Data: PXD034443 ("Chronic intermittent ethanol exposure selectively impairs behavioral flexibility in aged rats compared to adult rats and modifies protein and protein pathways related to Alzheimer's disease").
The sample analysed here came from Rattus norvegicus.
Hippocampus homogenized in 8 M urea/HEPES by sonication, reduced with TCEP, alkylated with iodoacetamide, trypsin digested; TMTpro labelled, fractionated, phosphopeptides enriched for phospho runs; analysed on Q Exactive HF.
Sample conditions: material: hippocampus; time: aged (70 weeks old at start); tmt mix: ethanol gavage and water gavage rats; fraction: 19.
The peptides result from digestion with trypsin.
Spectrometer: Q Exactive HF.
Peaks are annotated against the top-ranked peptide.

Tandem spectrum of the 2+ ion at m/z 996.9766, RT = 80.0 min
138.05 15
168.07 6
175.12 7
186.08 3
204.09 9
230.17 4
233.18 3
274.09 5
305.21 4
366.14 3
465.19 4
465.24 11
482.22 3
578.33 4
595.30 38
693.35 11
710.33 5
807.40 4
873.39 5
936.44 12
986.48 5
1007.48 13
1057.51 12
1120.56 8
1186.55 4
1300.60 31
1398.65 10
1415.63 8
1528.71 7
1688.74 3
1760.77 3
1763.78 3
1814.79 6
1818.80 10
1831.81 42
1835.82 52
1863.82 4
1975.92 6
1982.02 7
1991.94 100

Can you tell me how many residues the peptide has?
Residues: 13.

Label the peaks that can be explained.
175.12: y1 +R
482.22: y3 +C[Carbamidomethyl]F
595.30: y4 +I
710.33: y5 +D
873.39: y6 +Y
986.48: y7 +L
1057.51: y8 +A
1186.55: y9 +E
1300.60: y10 +N
1415.63: y11 +D
1528.71: y12 +I
465.24: b1 +[TMTpro]-C[Carbamidomethyl]
578.33: b2 +I
693.35: b3 +D
807.40: b4 +N
936.44: b5 +E
1007.48: b6 +A
1120.56: b7 +L
1398.65: b9 +YD
465.19: y3-NH3
305.21: tag ion

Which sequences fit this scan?
[TMTpro]-C[Carbamidomethyl]IDNEALYDIC[Carbamidomethyl]FR
Certainty: high

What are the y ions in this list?
y1, y3, y4, y5, y6, y7, y8, y9, y10, y11 and y12.